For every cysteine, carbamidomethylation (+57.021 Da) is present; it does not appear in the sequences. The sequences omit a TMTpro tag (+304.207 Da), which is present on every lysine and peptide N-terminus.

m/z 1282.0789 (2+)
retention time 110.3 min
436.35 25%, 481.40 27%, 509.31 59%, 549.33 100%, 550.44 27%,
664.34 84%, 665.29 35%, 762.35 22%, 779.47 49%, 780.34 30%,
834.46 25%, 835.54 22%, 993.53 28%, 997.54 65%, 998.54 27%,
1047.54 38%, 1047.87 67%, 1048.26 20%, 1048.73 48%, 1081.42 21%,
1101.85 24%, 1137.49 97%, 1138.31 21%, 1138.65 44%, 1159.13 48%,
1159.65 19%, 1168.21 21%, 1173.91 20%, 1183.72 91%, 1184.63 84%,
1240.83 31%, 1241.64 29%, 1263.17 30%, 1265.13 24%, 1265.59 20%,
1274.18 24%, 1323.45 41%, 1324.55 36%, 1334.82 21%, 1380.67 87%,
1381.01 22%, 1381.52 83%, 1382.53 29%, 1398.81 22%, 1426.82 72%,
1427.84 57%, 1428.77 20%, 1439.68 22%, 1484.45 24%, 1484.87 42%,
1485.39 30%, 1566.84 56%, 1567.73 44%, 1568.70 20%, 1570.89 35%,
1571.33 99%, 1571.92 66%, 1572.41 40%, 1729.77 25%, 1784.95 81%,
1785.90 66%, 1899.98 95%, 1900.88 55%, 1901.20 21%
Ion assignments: 436.35 y3 +FNR | 549.33 y4 +I | 664.34 y5 +D | 779.47 y6 +D | 1137.49 y10 | 1323.45 y11 +W | 1380.67 y12 +G | 1566.84 y13 +W | 1729.77 y14 +Y | 1101.85 y18 2+ | 509.31 b2 +GF | 834.46 b5 +PNN | 997.54 b6 +Y | 1183.72 b7 +W | 1240.83 b8 +G | 1426.82 b9 +W | 1784.95 b13 | 1899.98 b14 +D | 762.35 y6-NH3 | 481.40 a2 | 1398.81 a9 | 550.44 y4 iso1 | 665.29 y5 iso1 | 780.34 y6 iso1 | 998.54 b6 iso1 | 1138.31 y10 iso1 | 1184.63 b7 iso1 | 1241.64 b8 iso1 | 1324.55 y11 iso1 | 1427.84 b9 iso1 | 1567.73 y13 iso1 | 1785.90 b13 iso1 | 1900.88 b14 iso1
Leading candidate: GFPNNYWGWGGEDDDIFNR 0.99
Modified residues: only the fixed ones
Theoretical neutral mass: 2562.1525 Da
Error: -3.6 ppm
Intensity explained: 61%
Bonds covered: 11 of 18
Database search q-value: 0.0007
Observed mass: 2562.143 Da
Termini: one end was not made by the enzyme
Residues the ladder does not order: P3-N5, G10-D13, F17-R19

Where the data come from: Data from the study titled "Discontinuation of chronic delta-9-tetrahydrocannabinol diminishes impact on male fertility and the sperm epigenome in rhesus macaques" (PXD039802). Derived from Macaca mulatta. Proteins were cut into peptides with trypsin. Measurements were performed with Orbitrap Fusion as the instrument. Low-resolution MS/MS; allow 0.5 m/z on fragment masses.